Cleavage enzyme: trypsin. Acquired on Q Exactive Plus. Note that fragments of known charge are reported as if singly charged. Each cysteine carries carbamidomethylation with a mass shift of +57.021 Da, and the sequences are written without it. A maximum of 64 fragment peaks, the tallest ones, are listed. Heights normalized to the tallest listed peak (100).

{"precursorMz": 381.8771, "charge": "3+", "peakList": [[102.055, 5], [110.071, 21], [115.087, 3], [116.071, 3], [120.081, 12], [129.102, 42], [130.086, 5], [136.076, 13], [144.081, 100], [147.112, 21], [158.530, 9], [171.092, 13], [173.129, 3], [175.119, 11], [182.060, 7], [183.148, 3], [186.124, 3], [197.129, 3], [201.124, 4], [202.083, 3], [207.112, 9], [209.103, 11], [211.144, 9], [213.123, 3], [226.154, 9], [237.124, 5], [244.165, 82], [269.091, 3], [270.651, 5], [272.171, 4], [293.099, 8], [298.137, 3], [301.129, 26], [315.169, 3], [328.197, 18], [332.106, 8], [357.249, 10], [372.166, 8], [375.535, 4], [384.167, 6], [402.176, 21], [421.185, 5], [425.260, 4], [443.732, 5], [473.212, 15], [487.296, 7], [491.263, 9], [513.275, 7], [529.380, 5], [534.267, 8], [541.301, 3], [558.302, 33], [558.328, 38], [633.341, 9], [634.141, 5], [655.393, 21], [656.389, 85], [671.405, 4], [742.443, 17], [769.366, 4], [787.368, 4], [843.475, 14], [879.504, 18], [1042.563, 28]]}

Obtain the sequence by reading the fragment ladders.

The precursor at m/z 381.8771 with charge 3+ has a neutral mass of 1142.609 Da.

y fragments, read from the C-terminus, starting with one water and one proton (19.018):
y1 147.112: +128.094 = K
y2 244.165: +97.053 = P
y3 357.249: +113.084 = L/I
y5 558.328: +201.079 = a gap (could be N + S, in either order)
y6 671.405: +113.077 = L/I
y7 742.443: +71.038 = A
y8 879.504: +137.061 = H
y9 1042.563: +163.059 = Y
MH+ - last y ion: 101.05 = T

b-ion series, N-terminus onward, starting at 1.007 (a proton):
b? 402.176: +401.169 = a gap (residues unknown)
b? 473.212: +71.036 = A
b? 787.368: +314.156 = a gap (could be K + W, or Q + W, in either order)
What is left from the last b ion to MH+ less water: 338.24 = a gap (residues unknown)

Together the steps give TYHAL(201.079 Da)LPK, with each open stretch written as its mass. L is written for L/I.

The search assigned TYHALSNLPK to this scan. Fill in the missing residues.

The gap of 201.079 is SN, calculated 201.075.
Its calculated mass is 1142.608 Da, and the precursor gives 1142.609.

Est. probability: 99%
Fragment assignments: 244.165 = y_2, 129.102 = y_1-H2O, 558.328 = y_5, 1042.563 = y_9, 402.176 = b_3, 110.071 = Imm-H, 147.112 = y_1, 879.504 = y_8, 742.443 = y_7, 473.212 = b_4, 136.076 = Imm-Y, 357.249 = y_3, 226.154 = y_2-H2O, 372.166 = YHA internal, 513.275 = y_9-NH3 2+, 384.167 = b_3-H2O, 130.086 = y_1-NH3, 237.124 = a_2, 787.368 = b_7, 671.405 = y_6, 769.366 = b_7-H2O, 541.301 = y_5-NH3